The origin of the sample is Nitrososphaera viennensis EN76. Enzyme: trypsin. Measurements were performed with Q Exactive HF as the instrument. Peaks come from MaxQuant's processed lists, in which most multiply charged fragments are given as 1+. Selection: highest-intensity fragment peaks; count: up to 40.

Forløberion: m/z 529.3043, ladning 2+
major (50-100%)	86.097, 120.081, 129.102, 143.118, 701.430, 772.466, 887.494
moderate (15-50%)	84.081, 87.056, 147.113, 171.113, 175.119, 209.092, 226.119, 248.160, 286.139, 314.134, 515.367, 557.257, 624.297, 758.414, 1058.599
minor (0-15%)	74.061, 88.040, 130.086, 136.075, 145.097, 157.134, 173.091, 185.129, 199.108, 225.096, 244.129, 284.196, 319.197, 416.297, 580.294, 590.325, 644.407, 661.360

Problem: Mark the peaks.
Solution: y1 +R (175.12), y3 +LK (416.30), y4 +V (515.37), y5 +E (644.41), y6 +G (701.43), y7 +A (772.47), y8 +D (887.49), b2 +GL (171.11), b3 +D (286.14), b7-H2O (624.30), a2 (143.12), immonium K-NH3 (84.08), immonium L/I (86.10), immonium D (88.04)

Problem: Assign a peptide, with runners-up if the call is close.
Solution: {"GLDAGEVLKR": 0.99}